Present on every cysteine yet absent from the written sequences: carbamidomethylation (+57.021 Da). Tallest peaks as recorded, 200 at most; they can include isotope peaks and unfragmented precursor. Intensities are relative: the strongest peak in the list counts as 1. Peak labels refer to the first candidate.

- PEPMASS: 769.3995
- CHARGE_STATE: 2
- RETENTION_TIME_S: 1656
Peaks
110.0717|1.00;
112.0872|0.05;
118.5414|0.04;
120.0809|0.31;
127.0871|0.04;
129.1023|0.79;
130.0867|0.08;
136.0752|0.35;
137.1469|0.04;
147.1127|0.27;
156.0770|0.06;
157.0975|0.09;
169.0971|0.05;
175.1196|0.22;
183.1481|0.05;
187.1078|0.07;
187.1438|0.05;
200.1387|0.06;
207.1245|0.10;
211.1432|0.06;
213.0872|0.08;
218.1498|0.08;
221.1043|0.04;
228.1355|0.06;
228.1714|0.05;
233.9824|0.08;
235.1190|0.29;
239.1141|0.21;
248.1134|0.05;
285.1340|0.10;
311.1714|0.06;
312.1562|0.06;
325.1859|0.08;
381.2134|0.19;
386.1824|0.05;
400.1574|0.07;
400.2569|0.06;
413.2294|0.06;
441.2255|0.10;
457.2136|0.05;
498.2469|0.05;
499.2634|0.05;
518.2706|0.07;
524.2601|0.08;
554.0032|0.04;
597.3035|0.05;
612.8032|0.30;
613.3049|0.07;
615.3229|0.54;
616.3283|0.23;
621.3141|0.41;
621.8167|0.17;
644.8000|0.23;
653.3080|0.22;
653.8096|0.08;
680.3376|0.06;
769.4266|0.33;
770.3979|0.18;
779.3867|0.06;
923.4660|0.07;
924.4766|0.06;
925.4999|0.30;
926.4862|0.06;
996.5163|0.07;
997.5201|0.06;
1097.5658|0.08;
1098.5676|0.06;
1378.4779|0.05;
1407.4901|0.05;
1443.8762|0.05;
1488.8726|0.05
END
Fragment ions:
- 147.1127: y1+
- 218.1498: y2+
- 381.2134: y3+
- 518.2706: y4+
- 615.3229: y5+
- 925.4999: y8+
- 996.5163: y9+
- 1097.5658: y10+
- 157.0975: b1+
- 441.2255: b3+
- 923.4660: b8+
- 130.0867: y1-NH3+
- 200.1387: y2-H2O+
- 524.2601: b4-H2O+
- 129.1023: a1+
- 413.2294: a3+
- 169.0971: AP internal
- 207.1245: PH-CO internal
- 221.1043: HT-H2O internal
- 235.1190: PH internal
- 239.1141: HT internal
- 285.1340: FH internal
- 311.1714: PNV internal
- 386.1824: FHT internal
- 110.0717: imm(H)
- 120.0809: imm(F)
- 136.0752: imm(Y)
- 616.3283: y5+ 13C
- 924.4766: b8+ 13C
- 997.5201: y9+ 13C
- 1098.5676: y10+ 13C
Sequences that fit: {"[Carbamyl]-LFHTAPNVPHYAK": 0.99}
Molecular formula: C72H104N20O18
Theoretical neutral mass: 1536.7837 Da
Precursor mass error: +0.5 ppm
Observed mass: 1536.784 Da

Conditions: Organism: Homo sapiens. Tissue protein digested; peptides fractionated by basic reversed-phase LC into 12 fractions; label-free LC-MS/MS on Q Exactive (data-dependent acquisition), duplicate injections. Digest: trypsin. Peptide fragmentation: HCD.